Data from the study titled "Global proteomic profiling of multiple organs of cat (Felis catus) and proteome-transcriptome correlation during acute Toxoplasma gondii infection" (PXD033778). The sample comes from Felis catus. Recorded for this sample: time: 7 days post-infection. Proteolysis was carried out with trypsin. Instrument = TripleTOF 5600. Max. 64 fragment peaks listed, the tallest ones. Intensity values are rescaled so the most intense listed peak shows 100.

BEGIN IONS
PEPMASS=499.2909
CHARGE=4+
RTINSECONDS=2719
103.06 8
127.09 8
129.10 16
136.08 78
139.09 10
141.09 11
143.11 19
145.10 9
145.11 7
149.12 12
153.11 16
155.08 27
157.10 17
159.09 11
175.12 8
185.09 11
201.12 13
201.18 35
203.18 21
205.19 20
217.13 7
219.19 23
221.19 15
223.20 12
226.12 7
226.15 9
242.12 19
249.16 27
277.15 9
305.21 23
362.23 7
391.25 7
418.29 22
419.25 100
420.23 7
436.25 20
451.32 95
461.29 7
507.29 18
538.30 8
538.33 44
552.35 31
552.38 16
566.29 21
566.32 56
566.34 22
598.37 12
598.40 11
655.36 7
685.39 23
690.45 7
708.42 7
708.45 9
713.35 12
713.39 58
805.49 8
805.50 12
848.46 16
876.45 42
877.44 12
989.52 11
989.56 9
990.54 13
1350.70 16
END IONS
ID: (itraq8)-NFFYIISPGVTK(itraq8), confident
Mods: an iTRAQ 8-plex tag on the N-terminus and an iTRAQ 8-plex tag on K12
Chemical formula: C82[13C]14H148N20[15N]2O23
Error: -7.7 ppm
Bonds covered: 9 of 11
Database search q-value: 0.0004
Organism: Felis catus
Neutral mass: 1993.134 Da
Assigned peaks: 451.32 y1, 552.35 y2, 708.45 y4, 805.50 y5, 419.25 b1, 566.32 b2, 713.39 b3, 876.45 b4, 989.56 b5, 690.45 y4-H2O, 391.25 a1, 538.33 a2, 685.39 a3, 848.46 a4, 201.12 int. IS, 136.08 imm. Y, 305.21 intact tag